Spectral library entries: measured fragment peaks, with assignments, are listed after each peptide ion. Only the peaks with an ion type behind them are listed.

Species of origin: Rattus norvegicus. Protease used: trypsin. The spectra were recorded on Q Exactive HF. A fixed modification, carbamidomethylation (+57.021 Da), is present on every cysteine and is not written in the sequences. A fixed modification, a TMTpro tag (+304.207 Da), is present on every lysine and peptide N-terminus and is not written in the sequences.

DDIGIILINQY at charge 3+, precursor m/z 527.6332
```text
136.08 194 immonium Y,
143.12 64 internal IG-CO,
171.11 21 internal IG,
182.08 102 y1,
199.18 145 internal II-CO,
227.18 143 internal II,
228.13 38 internal IN,
243.11 97 internal NQ,
284.20 73 internal IGI,
292.13 85 y2-H2O,
293.11 77 y2-NH3,
310.14 31 y2,
340.26 31 internal IIL,
341.22 32 internal LIN,
356.19 39 internal INQ,
397.28 33 internal IGII,
407.16 64 y3-NH3,
420.24 76 b1,
424.18 29 y3,
454.30 11 internal ILIN,
469.28 17 internal LINQ,
520.24 12 y4-NH3,
535.27 713 b2,
620.36 44 a3,
648.35 137 b3,
677.38 14 a4,
687.36 10 b4-H2O,
705.37 999 b4,
790.46 115 a5,
800.45 10 b5-H2O,
818.46 500 b5,
931.54 142 b6,
1044.62 34 b7
```
Conf.: near certain